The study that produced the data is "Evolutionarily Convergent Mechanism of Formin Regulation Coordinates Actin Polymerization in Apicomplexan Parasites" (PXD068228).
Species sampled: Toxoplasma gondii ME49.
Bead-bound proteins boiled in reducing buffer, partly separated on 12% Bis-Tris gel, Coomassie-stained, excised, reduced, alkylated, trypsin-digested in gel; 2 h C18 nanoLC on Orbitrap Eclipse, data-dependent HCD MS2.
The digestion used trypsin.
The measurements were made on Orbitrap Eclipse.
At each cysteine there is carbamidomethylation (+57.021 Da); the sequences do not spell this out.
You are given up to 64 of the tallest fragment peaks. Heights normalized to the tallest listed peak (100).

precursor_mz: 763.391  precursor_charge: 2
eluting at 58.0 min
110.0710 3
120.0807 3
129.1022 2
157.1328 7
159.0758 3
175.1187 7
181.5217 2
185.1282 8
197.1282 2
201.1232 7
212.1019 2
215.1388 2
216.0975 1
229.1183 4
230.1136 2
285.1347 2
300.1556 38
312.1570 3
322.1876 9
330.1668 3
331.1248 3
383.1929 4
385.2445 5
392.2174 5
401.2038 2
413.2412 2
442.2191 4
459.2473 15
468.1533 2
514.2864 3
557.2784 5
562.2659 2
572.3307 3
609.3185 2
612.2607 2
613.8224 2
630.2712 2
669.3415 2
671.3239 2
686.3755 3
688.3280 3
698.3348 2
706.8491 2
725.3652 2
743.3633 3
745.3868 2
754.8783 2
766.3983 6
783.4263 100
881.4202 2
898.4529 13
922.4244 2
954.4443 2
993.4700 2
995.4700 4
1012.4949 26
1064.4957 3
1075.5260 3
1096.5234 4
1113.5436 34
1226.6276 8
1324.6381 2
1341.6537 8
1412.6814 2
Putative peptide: LADLTNDPNIHFR
Probability correct: 0.99
Modified residues: none | Cleavages seen: 12 of 12 | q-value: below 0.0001 | Species: Toxoplasma gondii
Assigned peaks:
y(1) 175.1187
y(2) 322.1876
y(3) 459.2473
y(4) 572.3307
y(5) 686.3755
y(6) 783.4263
y(6)++ 392.2174
y(7) 898.4529
y(8) 1012.4949
y(9) 1113.5436
y(9)++ 557.2784
y(10) 1226.6276
y(10)++ 613.8224
y(11) 1341.6537
y(11)++ 671.3239
y(12) 1412.6814
y(12)++ 706.8491
b(2) 185.1282
b(3) 300.1556
b(4) 413.2412
b(5) 514.2864
b(7) 743.3633
b(9) 954.4443
y(3)-NH3 442.2191
y(5)-NH3 669.3415
y(6)-NH3 766.3983
y(7)-NH3 881.4202
y(8)-NH3 995.4700
y(9)-NH3 1096.5234
y(11)-NH3 1324.6381
y(12)-NH3++ 698.3348
a(2) 157.1328
a(4) 385.2445
p-NH3++ 754.8783
internal LT-H2O 197.1282
internal DL-CO 201.1232
internal PN 212.1019
internal LT 215.1388
internal TN 216.0975
internal DL 229.1183
internal HF 285.1347
internal DLT-H2O 312.1570
internal DLT 330.1668
internal TND 331.1248
internal ADLT 401.2038
internal PNIHF 609.3185
immonium H 110.0710
immonium F 120.0807